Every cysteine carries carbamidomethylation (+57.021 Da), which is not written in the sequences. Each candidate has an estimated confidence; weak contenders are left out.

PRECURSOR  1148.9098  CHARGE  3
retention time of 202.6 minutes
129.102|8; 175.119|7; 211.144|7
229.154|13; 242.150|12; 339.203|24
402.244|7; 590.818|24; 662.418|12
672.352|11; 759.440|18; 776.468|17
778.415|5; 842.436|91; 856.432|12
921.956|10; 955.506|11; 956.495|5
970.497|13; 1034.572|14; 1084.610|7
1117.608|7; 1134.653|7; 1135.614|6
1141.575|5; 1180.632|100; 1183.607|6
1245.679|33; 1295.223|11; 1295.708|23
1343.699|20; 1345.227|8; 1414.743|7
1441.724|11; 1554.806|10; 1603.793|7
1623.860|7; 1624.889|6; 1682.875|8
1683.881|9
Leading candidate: [-17.0265]-QIVKPLNPNFCFLQCTSAYPLQPEDVNLR (prob. 99%)
Elemental formula: C155H238N40O45S2
Theoretical neutral mass: 3443.7006 Da
Intensity explained: 69%
Cleavages seen: 13 of 28
Taxon: Homo sapiens
Residues the ladder does not order: Q1-L6, P8-F12, T16-S17, P20-L21, P23-V26, N27-L28
Identified fragments: {"175.12": "y1", "402.24": "y3", "842.44": "y7", "970.50": "y8", "1180.63": "y10", "590.82": "y10^2", "1343.70": "y11", "672.35": "y11^2", "1414.74": "y12", "662.42": "b6", "776.47": "b7", "1441.72": "b12", "1554.81": "b13", "1682.88": "b14", "921.96": "b15^2", "759.44": "b7-17", "1117.61": "b10-17", "211.14": "internal-PL", "242.15": "internal-LQ", "339.20": "internal-PLQ", "1683.88": "b14+i"}

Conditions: The origin of the sample is Homo sapiens. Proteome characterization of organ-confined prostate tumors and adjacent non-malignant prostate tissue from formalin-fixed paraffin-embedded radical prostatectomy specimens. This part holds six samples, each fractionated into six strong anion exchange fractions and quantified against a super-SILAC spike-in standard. The sample: material: prostate tissue, FFPE radical prostatectomy; extract: whole cell protein extract, FASP digest; method: super-SILAC spike-in, SAX fractionation, Q Exactive. Precursor fragmentation: HCD.